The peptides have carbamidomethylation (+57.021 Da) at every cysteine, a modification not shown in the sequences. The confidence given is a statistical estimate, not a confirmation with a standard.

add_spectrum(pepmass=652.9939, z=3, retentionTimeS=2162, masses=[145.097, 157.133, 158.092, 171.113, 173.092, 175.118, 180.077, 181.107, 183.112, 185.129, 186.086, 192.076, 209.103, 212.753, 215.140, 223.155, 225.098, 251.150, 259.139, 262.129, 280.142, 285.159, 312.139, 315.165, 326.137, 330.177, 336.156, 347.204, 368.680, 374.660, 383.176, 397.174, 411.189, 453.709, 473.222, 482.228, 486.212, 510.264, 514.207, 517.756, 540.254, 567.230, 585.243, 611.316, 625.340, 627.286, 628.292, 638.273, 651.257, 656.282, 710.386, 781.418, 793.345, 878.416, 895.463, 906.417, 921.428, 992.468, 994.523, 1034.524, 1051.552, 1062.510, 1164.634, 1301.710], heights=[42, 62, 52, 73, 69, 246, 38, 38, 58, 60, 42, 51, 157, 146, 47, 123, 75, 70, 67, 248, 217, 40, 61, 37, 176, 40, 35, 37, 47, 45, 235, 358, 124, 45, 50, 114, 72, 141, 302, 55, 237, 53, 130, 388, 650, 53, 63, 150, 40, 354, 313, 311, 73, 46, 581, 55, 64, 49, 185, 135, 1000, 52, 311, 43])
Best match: AAHSSMAHLGVNAVTYATR [confident, 98%]
Formula: C83H133N27O26S | Theoretical neutral mass: 1955.9636 Da | Precursor mass error: -1.9 ppm | Share of listed intensity explained: 69% | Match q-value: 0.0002 | Protein match: Acetylornithine deacetylase (SAMN04488557_0041, A0A1I7MTH2) | Protein positions: 193-211 | Observed mass: 1955.960 Da
Ion assignments:
| m/z | ion |
|---|---|
| 145.097 | AT-CO internal |
| 158.092 | y1-NH3 |
| 171.113 | LG internal |
| 173.092 | AT internal |
| 175.118 | y1 |
| 181.107 | AH-CO internal |
| 186.086 | NA internal |
| 209.103 | AH internal |
| 223.155 | HL-CO internal |
| 225.098 | HS internal |
| 251.150 | HL internal |
| 259.139 | y2-NH3 |
| 262.129 | b3-H2O |
| 280.142 | b3 |
| 330.177 | y3-NH3 |
| 336.156 | TYA internal |
| 347.204 | y3 |
| 397.174 | b8(2+) |
| 453.709 | b9(2+) |
| 473.222 | b10-H2O(2+) |
| 482.228 | b10(2+) |
| 510.264 | y4 |
| 567.230 | b6-H2O |
| 585.243 | b6 |
| 611.316 | y5 |
| 638.273 | b7-H2O |
| 656.282 | b7 |
| 710.386 | y6 |
| 781.418 | y7 |
| 793.345 | b8 |
| 895.463 | y8 |
| 906.417 | b9 |
| 994.523 | y9 |
| 1034.524 | y10-NH3 |
| 1051.552 | y10 |
| 1062.510 | b11 |
| 1164.634 | y11 |
| 1301.710 | y12 |

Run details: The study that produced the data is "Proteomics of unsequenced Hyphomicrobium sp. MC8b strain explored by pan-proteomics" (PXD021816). Sampled organism(s): Hyphomicrobium sp. MC8b. The protease used was trypsin. The spectra were recorded on Q Exactive HF.